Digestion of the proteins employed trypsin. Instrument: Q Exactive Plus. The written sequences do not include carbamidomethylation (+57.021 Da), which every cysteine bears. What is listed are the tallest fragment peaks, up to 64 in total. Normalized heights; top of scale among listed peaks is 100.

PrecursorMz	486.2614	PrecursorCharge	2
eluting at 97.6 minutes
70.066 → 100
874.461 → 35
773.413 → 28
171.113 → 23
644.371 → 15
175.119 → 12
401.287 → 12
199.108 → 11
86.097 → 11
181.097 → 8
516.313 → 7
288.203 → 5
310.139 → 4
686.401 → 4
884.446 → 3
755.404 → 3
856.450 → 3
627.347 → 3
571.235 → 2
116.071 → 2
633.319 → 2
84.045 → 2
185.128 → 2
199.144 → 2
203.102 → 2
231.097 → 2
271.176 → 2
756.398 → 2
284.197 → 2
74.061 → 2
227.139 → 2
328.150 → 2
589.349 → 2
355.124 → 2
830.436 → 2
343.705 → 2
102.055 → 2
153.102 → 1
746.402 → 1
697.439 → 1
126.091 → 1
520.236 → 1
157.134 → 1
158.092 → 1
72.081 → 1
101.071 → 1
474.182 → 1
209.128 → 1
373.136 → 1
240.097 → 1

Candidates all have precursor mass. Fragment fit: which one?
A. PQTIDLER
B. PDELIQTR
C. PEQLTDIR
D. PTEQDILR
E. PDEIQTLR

Candidate D, PTEQDILR. b and y ions matched in the spectrum: 3 for A, 2 for B, 3 for C, 10 for D and 3 for E.

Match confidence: 0.99
Peak labels:
y1	175.119
y2	288.203
y3	401.287
y4	516.313
y5	644.371
y6	773.413
y7	874.461
b2	199.108
b3	328.150
b5	571.235
y1-NH3	158.092
y2-NH3	271.176
y5-NH3	627.347
y6-H2O	755.404
y7-H2O	856.450
b2-H2O	181.097
b3-H2O	310.139
a2	171.113
internal TE-CO	203.102
internal TE	231.097
internal EQD-H2O	355.124
internal EQD	373.136
internal TEQD	474.182
imm(P)	70.066
imm(T)	74.061
imm(E-H2O)	84.045
imm(L/I)	86.097
imm(Q)	101.071
imm(E)	102.055